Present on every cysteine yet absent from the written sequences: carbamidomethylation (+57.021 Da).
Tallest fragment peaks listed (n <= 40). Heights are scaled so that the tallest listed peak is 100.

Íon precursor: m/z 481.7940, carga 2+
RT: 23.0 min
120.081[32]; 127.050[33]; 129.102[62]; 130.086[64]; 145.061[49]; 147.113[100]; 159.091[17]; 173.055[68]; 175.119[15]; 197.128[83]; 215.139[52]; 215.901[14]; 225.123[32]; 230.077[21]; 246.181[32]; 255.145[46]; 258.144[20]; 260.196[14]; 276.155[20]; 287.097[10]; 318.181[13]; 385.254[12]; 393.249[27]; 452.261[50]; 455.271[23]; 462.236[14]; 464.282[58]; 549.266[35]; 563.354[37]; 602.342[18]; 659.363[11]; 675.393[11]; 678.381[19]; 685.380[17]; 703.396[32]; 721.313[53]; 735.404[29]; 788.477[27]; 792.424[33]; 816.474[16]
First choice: RGQIFTLK
Conf.: probable, 95%
Alternative assignments: none close
Mods: none
Elemental formula: C44H75N13O11
Monoisotopic mass: 961.5709 Da
Precursor error: +2.6 ppm
Explained intensity: 32%
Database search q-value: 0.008
Source protein: Protein-glutamine gamma-glutamyltransferase 4 (Tgm4, Q8BZH1)
Protein positions: 37-44
Precursor neutral mass: 961.573 Da
Interpreted peaks: 147.11 = y1; 260.20 = y2; 455.27 = b4; 602.34 = b5; 703.40 = b6; 816.47 = b7; 129.10 = y1-H2O; 130.09 = y1-NH3; 788.48 = y7-H2O; 685.38 = b6-H2O; 675.39 = a6; 120.08 = imm. F
Likely also present: DGGGDVAFVK (2+), giving 173.06 = b2; 230.08 = b3; 246.18 = y2; 287.10 = b4; 393.25 = y3; 563.35 = y5; 678.38 = y6; 735.40 = y7; 792.42 = y8

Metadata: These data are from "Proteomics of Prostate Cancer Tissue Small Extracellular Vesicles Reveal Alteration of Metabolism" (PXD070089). The specimen is from Mus musculus. Conditions of this sample: material: prostate tissue small extracellular vesicles; extract: ultracentrifugation with iodixanol density cushion. The protease here was trypsin. MS instrument: Q Exactive HF | fragmentation: HCD.